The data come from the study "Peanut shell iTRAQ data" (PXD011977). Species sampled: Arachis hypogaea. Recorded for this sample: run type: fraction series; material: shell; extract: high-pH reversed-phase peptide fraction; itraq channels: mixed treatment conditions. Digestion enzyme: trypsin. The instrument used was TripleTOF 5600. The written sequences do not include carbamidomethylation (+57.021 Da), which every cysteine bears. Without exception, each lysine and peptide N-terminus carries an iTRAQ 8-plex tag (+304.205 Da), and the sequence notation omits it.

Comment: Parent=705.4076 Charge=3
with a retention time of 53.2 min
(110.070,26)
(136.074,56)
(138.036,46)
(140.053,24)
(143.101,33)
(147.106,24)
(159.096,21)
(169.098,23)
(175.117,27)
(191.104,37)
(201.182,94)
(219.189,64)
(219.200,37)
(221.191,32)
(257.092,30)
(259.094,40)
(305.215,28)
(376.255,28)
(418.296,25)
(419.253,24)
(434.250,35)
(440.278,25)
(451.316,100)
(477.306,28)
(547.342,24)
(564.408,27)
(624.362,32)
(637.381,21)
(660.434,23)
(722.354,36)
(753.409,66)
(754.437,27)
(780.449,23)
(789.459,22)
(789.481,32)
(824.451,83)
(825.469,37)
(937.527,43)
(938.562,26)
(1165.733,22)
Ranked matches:
1. ATFEALIAQLDGEK | 99%
Formula: C81[13C]14H156N22[15N]2O29; Cleavages seen: 8 of 13; Stretches of unproven order: I7-D11, G12-E13
Fragment annotation: 305.22 [tag ion], 376.26 [b1], 451.32 [y1], 477.31 [b2], 624.36 [b3], 637.38 [y3], 753.41 [b4], 824.45 [b5], 937.53 [b6]